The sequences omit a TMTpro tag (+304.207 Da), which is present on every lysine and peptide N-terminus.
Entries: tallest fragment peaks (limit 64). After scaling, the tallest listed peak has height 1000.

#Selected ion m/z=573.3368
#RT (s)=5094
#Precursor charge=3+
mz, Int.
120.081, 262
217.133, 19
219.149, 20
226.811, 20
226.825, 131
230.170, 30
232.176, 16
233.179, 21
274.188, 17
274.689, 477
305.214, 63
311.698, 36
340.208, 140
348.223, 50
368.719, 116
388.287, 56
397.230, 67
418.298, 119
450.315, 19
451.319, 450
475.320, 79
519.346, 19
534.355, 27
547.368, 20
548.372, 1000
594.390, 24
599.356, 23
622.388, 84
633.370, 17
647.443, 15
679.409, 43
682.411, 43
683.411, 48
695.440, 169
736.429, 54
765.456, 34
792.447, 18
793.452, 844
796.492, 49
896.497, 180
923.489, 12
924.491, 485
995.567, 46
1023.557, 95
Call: LGFGGGMVFPK
Certainty: secure
Formula: C69[13C]14H130N14[15N]4O18S | Calculated mass: 1716.9882 Da | Precursor error: +0.2 ppm | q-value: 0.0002 | Protein match: Uncharacterized protein (Bd1106, Q6MNX2) | Residues: 186-196 | Taxon: Bdellovibrio bacteriovorus | Observed mass: 1716.989 Da
Matched peaks:
  548.37 y2
  793.45 b6
  924.49 b7
  274.69 y2(2+)
  451.32 y1
  120.08 F immonium
  896.50 a7
  695.44 y3
  418.30 b1
  1023.56 b8
  622.39 b3
  475.32 b2
  305.21 intact tag
  736.43 b5
  348.22 y3(2+)
  995.57 a8
  679.41 b4
  765.46 a6
  594.39 a3

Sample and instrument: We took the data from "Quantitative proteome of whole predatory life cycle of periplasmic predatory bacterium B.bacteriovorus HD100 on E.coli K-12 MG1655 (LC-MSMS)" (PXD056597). The sample under study is from Bdellovibrio bacteriovorus HD100. Conditions of this sample: strain: HD100 and K-12 MG1655; material: cell pellet; genotype: wild type; medium: Ca/HEPES buffer. Proteins were proteolysed with trypsin. Instrument = Orbitrap Fusion Lumos.